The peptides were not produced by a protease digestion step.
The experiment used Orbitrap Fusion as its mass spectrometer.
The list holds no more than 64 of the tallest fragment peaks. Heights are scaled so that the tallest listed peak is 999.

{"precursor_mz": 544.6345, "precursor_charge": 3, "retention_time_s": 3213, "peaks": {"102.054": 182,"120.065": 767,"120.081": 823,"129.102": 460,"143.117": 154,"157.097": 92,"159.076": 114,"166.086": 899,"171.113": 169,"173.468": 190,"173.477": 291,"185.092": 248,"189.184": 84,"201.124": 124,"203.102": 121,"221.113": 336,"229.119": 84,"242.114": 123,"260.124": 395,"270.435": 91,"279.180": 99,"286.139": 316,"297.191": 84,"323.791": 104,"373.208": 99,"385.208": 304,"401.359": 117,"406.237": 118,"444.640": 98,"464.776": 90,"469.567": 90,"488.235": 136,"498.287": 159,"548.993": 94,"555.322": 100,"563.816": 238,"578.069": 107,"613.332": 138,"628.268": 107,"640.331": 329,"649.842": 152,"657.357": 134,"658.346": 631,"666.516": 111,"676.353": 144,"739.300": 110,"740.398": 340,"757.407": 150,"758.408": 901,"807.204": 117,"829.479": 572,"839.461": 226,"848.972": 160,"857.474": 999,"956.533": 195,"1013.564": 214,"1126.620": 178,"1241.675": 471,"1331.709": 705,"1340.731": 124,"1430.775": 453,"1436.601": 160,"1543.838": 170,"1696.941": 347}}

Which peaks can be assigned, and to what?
{"120.065": "y1 +T", "221.113": "y2 +T", "676.353": "y7", "129.102": "b2(2+) +KK", "657.357": "b6", "758.408": "b7 +T", "857.474": "b8 +V", "956.533": "b9 +V", "1013.564": "b10 +G", "1241.675": "b12 +ID", "102.054": "y1-H2O", "203.102": "y2-H2O", "260.124": "y3-H2O", "373.208": "y4-H2O", "488.235": "y5-H2O", "658.346": "y7-H2O", "757.407": "y8-H2O", "640.331": "b6-NH3", "740.398": "b7-H2O", "839.461": "b8-H2O", "829.479": "a8", "143.117": "GI-CO internal", "157.097": "VG internal", "159.076": "GT internal", "171.113": "GI internal", "201.124": "TV internal", "229.119": "ID internal", "286.139": "GID internal", "385.208": "VGID internal"}

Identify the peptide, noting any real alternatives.
KKEDVGTVVGIDLGTT
Est. probability: 99%
Runners-up: none close

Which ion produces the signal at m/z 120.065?
That's y1 at m/z 120.065, in other words the last residue (T), charge 1+.